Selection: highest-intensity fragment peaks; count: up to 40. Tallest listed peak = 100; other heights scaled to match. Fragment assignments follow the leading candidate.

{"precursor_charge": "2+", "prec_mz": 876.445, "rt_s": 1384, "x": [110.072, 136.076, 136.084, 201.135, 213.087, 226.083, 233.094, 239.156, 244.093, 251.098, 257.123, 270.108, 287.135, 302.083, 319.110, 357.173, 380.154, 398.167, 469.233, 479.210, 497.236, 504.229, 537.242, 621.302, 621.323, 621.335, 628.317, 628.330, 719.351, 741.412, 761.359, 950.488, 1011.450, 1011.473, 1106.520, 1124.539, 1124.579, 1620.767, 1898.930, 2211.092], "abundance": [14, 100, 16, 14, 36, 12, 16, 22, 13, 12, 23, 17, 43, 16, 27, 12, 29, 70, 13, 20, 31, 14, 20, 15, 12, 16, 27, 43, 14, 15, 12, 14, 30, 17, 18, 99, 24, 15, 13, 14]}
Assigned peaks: 136.076 -> Y immonium | 213.087 -> internal-PD | 244.093 -> b3-H2O | 270.108 -> internal-PDG | 357.173 -> b4-H2O | 398.167 -> internal-PDGQ | 497.236 -> b9-H2O^2+ | 504.229 -> b5 | 628.330 -> y6 | 719.351 -> b7 | 741.412 -> y7 | 761.359 -> b14^2+ | 1011.473 -> b9 | 1106.520 -> b10-H2O | 1124.539 -> b10 | 1620.767 -> b15
Interpretation: SSSLEKSYELPDGQVI, probability 0.90
Mods: none | Calculated mass: 1750.8625 Da | Intensity explained: 53% | Backbone bonds with an ion: 6 of 15 | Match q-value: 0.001 | Neutral mass: 1750.875 Da

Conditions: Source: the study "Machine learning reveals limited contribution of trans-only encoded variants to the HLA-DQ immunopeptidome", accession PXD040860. The sample comes from Homo sapiens. Sample details: run type: fraction series; strain: IHW09061; material: HLA-homozygous B lymphoblastoid cells; medium: RPMI with 15% fetal bovine serum and sodium pyruvate; extract: HLA-DQ-bound peptides (SPVL3 antibody affinity eluate); fraction: RP-HPLC fraction 23. Peptides analyzed as is, no protease digest. The data come from TripleTOF 5600.